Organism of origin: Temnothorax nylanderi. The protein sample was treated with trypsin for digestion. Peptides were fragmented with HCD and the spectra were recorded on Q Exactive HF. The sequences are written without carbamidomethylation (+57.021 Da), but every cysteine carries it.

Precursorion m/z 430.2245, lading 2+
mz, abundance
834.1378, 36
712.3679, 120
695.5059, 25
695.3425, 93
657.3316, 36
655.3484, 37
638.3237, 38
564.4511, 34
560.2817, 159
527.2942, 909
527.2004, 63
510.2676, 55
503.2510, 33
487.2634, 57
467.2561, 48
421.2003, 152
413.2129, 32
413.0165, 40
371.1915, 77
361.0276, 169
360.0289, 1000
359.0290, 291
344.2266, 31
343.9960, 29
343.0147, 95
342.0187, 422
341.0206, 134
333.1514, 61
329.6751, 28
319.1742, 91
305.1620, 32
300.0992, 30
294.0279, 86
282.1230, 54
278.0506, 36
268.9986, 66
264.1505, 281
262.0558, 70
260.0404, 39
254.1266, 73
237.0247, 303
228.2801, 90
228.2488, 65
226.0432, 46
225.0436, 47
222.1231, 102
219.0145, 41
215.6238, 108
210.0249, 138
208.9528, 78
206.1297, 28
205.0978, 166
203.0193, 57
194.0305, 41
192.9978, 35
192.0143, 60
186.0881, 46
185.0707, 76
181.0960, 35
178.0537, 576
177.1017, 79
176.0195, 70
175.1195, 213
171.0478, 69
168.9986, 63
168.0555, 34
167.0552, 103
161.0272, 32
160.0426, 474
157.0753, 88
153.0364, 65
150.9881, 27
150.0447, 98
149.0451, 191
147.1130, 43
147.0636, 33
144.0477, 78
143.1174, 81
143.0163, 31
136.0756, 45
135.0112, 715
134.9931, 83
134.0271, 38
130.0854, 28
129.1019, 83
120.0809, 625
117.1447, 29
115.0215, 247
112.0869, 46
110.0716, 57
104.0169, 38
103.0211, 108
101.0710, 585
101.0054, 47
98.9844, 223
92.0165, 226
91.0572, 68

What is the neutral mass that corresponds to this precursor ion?
Evaluating 2 × (m/z − 1.00728) gives 858.434 Da.

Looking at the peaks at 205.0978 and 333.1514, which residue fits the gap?
The residue mass of glutamine (Q) is 128.0586, which matches the gap of 128.0536.

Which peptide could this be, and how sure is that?
FGQPPTGR (prob. 0.98)

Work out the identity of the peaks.
101.0710 imm Q
112.0869 imm R-NH3
120.0809 imm F
175.1195 y1
177.1017 a2
205.0978 b2
215.6238 y4++
264.1505 y5++
305.1620 a3
319.1742 y6-H2O++
333.1514 b3
413.2129 y4-NH3
510.2676 y5-NH3
527.2942 y5
638.3237 y6-NH3
655.3484 y6
695.3425 y7-NH3
712.3679 y7